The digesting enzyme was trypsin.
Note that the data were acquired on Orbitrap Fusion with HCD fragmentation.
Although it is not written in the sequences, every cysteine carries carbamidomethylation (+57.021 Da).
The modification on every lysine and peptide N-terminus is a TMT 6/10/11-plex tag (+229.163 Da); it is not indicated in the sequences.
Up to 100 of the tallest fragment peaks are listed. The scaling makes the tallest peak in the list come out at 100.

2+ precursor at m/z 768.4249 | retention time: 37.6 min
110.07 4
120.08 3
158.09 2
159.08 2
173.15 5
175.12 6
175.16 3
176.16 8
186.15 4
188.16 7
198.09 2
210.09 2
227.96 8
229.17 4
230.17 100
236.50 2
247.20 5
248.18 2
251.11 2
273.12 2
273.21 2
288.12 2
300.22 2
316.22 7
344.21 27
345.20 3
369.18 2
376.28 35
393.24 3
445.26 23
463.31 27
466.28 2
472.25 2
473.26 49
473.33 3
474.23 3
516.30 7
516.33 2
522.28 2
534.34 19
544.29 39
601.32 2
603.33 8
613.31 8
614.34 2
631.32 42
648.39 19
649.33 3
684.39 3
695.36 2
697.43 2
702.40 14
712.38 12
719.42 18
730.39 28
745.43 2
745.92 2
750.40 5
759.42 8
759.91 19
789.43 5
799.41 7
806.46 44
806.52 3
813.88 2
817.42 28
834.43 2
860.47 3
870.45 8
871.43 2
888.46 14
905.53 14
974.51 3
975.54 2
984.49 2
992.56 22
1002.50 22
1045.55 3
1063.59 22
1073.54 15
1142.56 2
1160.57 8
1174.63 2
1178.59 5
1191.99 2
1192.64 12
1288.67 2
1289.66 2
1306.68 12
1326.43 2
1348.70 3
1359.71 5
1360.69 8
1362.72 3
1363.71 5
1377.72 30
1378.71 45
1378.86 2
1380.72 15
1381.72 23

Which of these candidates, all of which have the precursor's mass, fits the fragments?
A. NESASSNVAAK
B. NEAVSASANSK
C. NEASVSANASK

NEASVSANASK (C).

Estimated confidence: 0.99
Marked peaks:
* 230.17 = tag ion
* 473.26 = b2
* 806.46 = y6
* 631.32 = b4
* 544.29 = b3
* 376.28 = y1
* 817.42 = b6
* 730.39 = b5
* 463.31 = y2
* 344.21 = b1
* 445.26 = a2
* 992.56 = y8
* 1063.59 = y9
* 1002.50 = b8
* 534.34 = y3
* 648.39 = y4
* 759.91 = precursor-NH3++
* 719.42 = y5
* 1073.54 = b9
* 702.40 = y5-NH3
* 888.46 = b7
* 905.53 = y7
* 1192.64 = y10
* 712.38 = b5-H2O
* 759.42 = precursor-H2O++
* 603.33 = a4
* 1160.57 = b10
* 870.45 = b7-H2O
* 613.31 = b4-H2O
* 516.30 = a3
* 316.22 = a1
* 799.41 = b6-H2O
* 789.43 = y6-NH3
* 860.47 = a7
* 1045.55 = a9
* 974.51 = a8
* 1174.63 = y10-H2O
* 871.43 = b7-NH3
* 1142.56 = b10-H2O
* 288.12 = int EAS
* 516.33 = y3-H2O
* 273.12 = int SAN
* 984.49 = b8-H2O
* 159.08 = int AS
* 975.54 = y8-NH3